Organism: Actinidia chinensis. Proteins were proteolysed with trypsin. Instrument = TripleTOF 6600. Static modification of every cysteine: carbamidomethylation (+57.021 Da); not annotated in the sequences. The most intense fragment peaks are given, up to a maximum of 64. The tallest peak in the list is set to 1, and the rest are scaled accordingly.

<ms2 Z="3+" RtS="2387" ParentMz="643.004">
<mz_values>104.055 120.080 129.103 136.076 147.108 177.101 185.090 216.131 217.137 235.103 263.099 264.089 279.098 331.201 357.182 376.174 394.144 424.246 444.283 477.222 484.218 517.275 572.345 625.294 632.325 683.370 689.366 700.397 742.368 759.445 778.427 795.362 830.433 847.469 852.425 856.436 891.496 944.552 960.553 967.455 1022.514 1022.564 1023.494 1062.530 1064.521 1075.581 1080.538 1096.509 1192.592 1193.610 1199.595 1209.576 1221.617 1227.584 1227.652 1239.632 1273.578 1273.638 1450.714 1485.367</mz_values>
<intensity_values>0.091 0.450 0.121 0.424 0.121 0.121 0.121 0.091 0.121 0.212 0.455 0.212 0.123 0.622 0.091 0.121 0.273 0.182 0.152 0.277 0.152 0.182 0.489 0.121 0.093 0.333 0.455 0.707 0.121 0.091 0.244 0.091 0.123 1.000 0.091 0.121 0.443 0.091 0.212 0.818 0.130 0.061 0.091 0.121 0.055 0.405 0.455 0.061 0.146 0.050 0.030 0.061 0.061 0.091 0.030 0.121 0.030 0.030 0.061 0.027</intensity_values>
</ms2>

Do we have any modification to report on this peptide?
No, none.

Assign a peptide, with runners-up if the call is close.
  GFKDQIYDIFQQLPSK (0.99)

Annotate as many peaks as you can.
847.469 -> y7 | 967.455 -> b8 | 700.397 -> y6 | 331.201 -> y3 | 572.345 -> y5 | 689.366 -> b6 | 1080.538 -> b9 | 120.080 -> F immonium | 136.076 -> Y immonium | 1075.581 -> y9 | 683.370 -> y6-NH3 | 960.553 -> y8 | 517.275 -> internal IFQQ | 444.283 -> y4 | 279.098 -> internal YD | 830.433 -> y7-NH3 | 129.103 -> y1-H2O | 177.101 -> a2 | 185.090 -> internal PS | 742.368 -> b12^2 | 1062.530 -> b9-H2O | 216.131 -> y2-H2O | 852.425 -> b7 | 1221.617 -> y10-NH3

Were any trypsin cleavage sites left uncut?
1 left uncut: after K3.

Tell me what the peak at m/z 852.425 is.
At m/z 852.425: b7, corresponding to the first 7 residues (GFKDQIY), charge 1+.

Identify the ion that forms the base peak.
Identity of m/z 847.469: y7 - the last 7 residues (FQQLPSK), charge 1+.